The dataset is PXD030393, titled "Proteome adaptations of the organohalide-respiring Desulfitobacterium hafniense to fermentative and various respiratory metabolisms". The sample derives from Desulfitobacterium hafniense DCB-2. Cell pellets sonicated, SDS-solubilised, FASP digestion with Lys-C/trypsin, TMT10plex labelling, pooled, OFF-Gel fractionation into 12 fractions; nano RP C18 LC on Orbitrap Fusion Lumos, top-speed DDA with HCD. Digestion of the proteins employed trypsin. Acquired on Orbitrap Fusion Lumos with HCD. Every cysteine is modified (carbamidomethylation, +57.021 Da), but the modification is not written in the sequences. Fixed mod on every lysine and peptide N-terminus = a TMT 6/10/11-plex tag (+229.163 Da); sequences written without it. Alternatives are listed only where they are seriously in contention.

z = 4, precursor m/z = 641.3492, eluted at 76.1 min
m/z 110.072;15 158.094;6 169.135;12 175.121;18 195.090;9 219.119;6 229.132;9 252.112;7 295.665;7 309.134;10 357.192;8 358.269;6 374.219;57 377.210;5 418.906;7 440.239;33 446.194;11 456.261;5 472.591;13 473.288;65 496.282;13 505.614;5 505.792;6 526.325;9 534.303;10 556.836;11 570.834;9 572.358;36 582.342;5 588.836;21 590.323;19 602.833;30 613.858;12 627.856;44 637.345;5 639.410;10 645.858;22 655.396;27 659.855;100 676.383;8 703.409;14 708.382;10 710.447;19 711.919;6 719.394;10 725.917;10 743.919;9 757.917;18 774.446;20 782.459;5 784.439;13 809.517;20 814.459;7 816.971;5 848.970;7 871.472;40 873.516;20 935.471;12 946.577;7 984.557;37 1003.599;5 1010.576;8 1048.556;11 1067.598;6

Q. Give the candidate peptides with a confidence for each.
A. M[+15.9949]VNIAVHGHNPVLSEM[+15.9949]VVGAAR [almost certain]

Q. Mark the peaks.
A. immonium H 110.072, y1-NH3 158.094, y1 175.121, HG internal 195.090, y2-NH3 229.132, HN internal 252.112, GHN internal 309.134, y4-NH3 357.192, y4 374.219, b1 377.210, b10+++ 440.239, HGHN internal 446.194, y5-NH3 456.261, b11+++ 472.591, y5 473.288, b12+++ 505.614, b7++ 505.792, b3-CH4SO 526.325, b8++ 534.303, y6 572.358, b3 590.323, b9++ 602.833, b4-CH4SO 639.410, y7-CH4SO 655.396, b10++ 659.855, b4 703.409, b11++ 708.382, b5-CH4SO 710.447, y7 719.394, b12++ 757.917, b5 774.446, y8-CH4SO 784.439, b6-CH4SO 809.517, b13++ 814.459, b14-H2O++ 848.970, y9-CH4SO 871.472, b6 873.516, y9 935.471, b7-CH4SO 946.577, y10-CH4SO 984.557, b8-CH4SO 1003.599, b7 1010.576, y10 1048.556, b8 1067.598